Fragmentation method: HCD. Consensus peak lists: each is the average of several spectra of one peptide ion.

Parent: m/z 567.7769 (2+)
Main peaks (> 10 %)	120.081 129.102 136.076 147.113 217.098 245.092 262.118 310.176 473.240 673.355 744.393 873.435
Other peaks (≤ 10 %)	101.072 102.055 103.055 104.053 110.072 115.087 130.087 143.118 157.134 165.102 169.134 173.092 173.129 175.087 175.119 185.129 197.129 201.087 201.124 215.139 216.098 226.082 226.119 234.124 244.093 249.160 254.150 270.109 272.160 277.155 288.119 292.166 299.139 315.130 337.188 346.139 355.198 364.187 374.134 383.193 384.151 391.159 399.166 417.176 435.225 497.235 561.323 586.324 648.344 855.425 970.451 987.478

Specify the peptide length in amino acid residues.
9 amino acid residues.

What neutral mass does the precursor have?
The value is 1133.539 Da, the product of (m/z − 1.00728) and 2.

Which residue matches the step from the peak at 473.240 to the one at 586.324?
Difference 113.084, in line with leucine or isoleucine (L/I) (residue mass 113.084).

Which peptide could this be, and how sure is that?
FNEASIYYK
Chance of being right: 99%
Could also be: n/a

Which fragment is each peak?
102.055,E immonium
120.081,F immonium
129.102,y1-H2O
130.087,y1-NH3
136.076,Y immonium
147.113,y1
173.092,EA-CO internal
173.129,SI-CO internal
201.087,EA internal
201.124,SI internal
216.098,NE-CO internal
226.082,NE-H2O internal
234.124,a2
244.093,NE internal
245.092,b2-NH3
249.160,IY-CO internal
254.150,ASI-H2O internal
262.118,b2
270.109,EAS-H2O internal
272.160,ASI internal
277.155,IY internal
288.119,EAS internal
292.166,y2-H2O
310.176,y2
315.130,NEA internal
364.187,y6-NH3^2
374.134,b3-NH3
391.159,b3
435.225,ASIY internal
473.240,y3
586.324,y4
673.355,y5
744.393,y6
855.425,y7-H2O
873.435,y7
987.478,y8

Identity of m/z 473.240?
Identity of m/z 473.240: y3 - the last 3 residues (YYK), charge 1+.